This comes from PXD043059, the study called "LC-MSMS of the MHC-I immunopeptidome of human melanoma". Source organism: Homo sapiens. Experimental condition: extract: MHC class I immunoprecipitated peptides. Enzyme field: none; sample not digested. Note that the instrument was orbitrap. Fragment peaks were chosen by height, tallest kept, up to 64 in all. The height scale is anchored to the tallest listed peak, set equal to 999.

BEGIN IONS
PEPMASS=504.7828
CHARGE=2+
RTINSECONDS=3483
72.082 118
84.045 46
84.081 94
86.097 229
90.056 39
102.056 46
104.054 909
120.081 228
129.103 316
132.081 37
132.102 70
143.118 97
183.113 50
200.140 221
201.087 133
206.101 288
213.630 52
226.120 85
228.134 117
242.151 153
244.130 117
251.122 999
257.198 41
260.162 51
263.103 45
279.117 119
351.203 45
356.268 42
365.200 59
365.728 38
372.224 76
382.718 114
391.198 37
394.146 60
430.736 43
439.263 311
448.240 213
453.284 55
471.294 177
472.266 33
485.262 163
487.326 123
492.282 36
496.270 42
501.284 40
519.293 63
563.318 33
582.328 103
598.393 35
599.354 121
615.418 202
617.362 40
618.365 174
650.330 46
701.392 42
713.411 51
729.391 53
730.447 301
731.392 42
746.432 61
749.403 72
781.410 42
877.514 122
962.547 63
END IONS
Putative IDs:
1. MFDKKVQL (prob. 0.99)
Modified residues: none | Elemental formula: C46H77N11O12S | Error: +3.6 ppm | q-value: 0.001 | From protein: Synemin (SYNM, O15061) | Location: 1525-1532 | Precursor neutral mass: 1007.551 Da | Residues whose order the peaks leave open: none
Assignments:
132.10	y1
260.16	y2
487.33	y4
615.42	y5
730.45	y6
365.73	y6^2
877.51	y7
439.26	y7^2
279.12	b2
394.15	b3
650.33	b5
749.40	b6
242.15	y2-H2O
598.39	y5-NH3
713.41	y6-NH3
731.39	b6-H2O
251.12	a2
496.27	precursor-NH3^2
200.14	internal VQ-CO
228.13	internal VQ
244.13	internal DK
257.20	internal KK
263.10	internal FD
356.27	internal KKV
372.22	internal DKK
391.20	internal FDK
471.29	internal DKKV
519.29	internal FDKK
72.08	imm. V
84.05	imm. Q-NH3
84.08	imm. K-NH3
86.10	imm. L/I
104.05	imm. M
120.08	imm. F